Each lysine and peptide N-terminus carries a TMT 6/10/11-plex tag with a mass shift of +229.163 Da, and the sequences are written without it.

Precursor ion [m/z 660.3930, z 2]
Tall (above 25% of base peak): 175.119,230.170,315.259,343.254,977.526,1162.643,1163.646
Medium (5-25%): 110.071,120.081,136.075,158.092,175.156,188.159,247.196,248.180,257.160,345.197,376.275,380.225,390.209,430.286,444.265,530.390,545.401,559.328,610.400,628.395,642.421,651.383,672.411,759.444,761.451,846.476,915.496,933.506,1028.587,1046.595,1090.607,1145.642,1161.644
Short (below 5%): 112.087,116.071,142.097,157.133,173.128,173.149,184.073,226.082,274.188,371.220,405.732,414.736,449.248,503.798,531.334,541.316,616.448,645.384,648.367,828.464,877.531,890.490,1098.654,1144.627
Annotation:
Imm-R-NH3: 112.087
y1-NH3: 158.092
y1: 175.119
cleaved tag: 230.170
y2-NH3: 257.160
y2: 274.188
a1: 315.259
b1: 343.254
b2: 430.286
a3: 531.334
b3-H2O: 541.316
b3: 559.328
y6: 648.367
precursor-H2O^2: 651.383
b4: 672.411
b5: 759.444
y7: 761.451
b6-H2O: 828.464
b6: 846.476
y8: 890.490
b7-H2O: 915.496
b7: 933.506
y9: 977.526
b8-H2O: 1028.587
b8: 1046.595
Proposed peptides: {"ISEISSSLVR": 0.99}
Chemical formula: C54[13C]4H103N14[15N]O19
Cleavages seen: 9 of 9
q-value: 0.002
Protein: 60S ribosomal protein L18a (PF3D7_1341200, Q8IDS6)
Position in protein: 135-144
Organism: Plasmodium falciparum
Neutral mass: 1318.771 Da
Residues whose order the peaks leave open: none

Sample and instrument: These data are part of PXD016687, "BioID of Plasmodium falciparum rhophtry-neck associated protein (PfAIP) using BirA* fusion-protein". Sample from Plasmodium falciparum. Experimental condition: material: schizont-infected erythrocytes; genotype: PfAIP-2xFKBP-GFP with mCherry-FRB-BirA* ligase; extract: streptavidin enrichment of biotinylated proteins; method: TMT labelling, nanoLC-MS/MS Q Exactive Plus, positive DDA; mixed samples: rapalog-treated and untreated. For digestion, trypsin was used.